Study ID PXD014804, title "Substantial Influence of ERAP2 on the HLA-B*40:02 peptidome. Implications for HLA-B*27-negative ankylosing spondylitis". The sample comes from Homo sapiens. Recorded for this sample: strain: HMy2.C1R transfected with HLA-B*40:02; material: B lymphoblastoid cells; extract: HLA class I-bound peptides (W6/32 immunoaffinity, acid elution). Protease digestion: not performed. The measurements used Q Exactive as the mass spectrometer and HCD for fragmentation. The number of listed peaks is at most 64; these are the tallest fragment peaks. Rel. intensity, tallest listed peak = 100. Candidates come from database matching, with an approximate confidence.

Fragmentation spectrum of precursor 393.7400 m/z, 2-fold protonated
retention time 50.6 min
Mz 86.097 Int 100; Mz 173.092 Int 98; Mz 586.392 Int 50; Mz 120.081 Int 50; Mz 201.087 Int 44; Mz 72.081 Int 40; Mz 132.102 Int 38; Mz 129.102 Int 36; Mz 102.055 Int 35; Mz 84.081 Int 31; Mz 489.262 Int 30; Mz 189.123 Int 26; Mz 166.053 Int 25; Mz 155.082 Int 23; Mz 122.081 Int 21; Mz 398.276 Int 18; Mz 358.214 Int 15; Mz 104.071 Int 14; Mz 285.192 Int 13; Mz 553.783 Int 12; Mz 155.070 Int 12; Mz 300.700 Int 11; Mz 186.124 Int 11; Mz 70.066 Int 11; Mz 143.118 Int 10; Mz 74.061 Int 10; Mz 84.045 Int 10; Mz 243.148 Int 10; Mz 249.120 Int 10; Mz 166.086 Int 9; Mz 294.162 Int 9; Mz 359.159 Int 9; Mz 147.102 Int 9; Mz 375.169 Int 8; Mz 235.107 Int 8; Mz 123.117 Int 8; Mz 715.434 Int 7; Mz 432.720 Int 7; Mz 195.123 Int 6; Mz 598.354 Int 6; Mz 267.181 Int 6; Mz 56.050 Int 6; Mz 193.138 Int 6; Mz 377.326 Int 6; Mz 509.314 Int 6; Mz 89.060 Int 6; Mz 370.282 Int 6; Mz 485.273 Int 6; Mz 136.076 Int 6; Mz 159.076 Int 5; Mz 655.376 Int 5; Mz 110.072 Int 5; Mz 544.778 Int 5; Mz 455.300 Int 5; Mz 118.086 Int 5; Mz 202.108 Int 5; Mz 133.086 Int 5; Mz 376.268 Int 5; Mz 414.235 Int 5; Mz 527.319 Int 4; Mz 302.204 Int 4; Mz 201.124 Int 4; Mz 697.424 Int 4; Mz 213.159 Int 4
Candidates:
1. AEGKVIGL (50%)
2. AEGVKLGI (50%)
Peak assignments, assuming the first: 72.08: immonium V, 84.05: immonium E-18, 84.08: immonium K-17, 86.10: immonium L/I, 102.06: immonium E, 132.10: y1, 173.09: a2, 186.12: int. GK, 189.12: y2, 201.09: b2, 213.16: int. VI, 285.19: int. GKV, 302.20: y3, 398.28: int. GKVI, 414.24: int. EGKV, 485.27: b5, 586.39: y6, 598.35: b6, 655.38: b7, 697.42: y7-18, 715.43: y7